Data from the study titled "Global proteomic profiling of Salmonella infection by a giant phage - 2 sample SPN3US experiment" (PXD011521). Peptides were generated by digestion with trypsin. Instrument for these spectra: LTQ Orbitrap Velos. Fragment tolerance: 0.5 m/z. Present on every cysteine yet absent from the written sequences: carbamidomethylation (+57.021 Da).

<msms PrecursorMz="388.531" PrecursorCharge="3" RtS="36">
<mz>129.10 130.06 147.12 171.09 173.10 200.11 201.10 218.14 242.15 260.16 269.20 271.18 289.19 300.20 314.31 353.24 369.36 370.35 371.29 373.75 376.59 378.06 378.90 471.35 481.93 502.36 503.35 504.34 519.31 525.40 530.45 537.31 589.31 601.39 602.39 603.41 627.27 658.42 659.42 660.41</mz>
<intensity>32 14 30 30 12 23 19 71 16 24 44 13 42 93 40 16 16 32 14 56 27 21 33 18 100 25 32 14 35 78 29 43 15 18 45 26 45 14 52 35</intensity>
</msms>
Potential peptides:
- GFHEGVFTAAK (prob. 99%)
Modified residues: none | Residues the ladder does not order: G1-V6, F7-T8
Ion assignments:
y2	218.14
b6	627.27
y5^2+	269.20
y5	537.31
y3	289.19
b6^2+	314.31
y1-18	129.10
y1	147.12
y5-18^2+	260.16
y2-18	200.11
b4 or y9-18^2+	471.35
y3-18	271.18